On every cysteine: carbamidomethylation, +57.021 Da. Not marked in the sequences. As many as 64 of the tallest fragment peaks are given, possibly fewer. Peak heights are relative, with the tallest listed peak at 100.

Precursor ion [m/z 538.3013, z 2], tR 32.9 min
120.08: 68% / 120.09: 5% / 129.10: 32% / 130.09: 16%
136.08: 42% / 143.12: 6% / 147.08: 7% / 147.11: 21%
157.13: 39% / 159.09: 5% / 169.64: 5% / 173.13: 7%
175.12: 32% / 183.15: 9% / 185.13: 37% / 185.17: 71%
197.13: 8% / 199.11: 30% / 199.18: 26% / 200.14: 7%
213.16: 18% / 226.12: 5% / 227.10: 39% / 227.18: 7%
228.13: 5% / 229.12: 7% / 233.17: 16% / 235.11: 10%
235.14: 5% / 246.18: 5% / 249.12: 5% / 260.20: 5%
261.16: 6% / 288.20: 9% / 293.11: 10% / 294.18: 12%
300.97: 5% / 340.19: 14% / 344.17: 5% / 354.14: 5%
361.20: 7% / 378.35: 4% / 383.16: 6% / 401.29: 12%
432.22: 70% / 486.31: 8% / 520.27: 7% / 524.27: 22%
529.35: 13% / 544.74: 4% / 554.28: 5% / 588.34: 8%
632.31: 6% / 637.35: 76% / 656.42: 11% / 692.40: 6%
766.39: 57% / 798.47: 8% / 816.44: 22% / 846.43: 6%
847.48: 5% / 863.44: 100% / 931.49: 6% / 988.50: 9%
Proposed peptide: IVPELYWR
How sure: almost certain, 99%
Elemental formula: C53H78N12O12
Mass error: +1.7 ppm
Intensity explained: 53%
Backbone bonds with an ion: 6 of 7
Fragment ions: {"175.12": "y1 +R", "361.20": "y2 +W", "524.27": "y3 +Y", "637.35": "y4 +L", "766.39": "y5 +E", "863.44": "y6 +P", "432.22": "y6 2+", "213.16": "b2 +IV", "344.17": "y2-NH3", "846.43": "y6-NH3", "185.17": "a2", "197.13": "internal VP", "199.11": "internal PE-CO", "227.10": "internal PE", "340.19": "internal PEL", "136.08": "imm Y", "159.09": "imm W"}

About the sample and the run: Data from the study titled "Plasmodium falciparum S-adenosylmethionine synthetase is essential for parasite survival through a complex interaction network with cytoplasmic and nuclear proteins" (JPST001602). The sample: organism: Plasmodium falciparum; strain: NF54; extract: streptavidin pull-down of biotinylated proteins; method: nanoLC-MS/MS Orbitrap Exploris 480 DDA positive mode. Enzyme: trypsin. Fragmentation was carried out by HCD.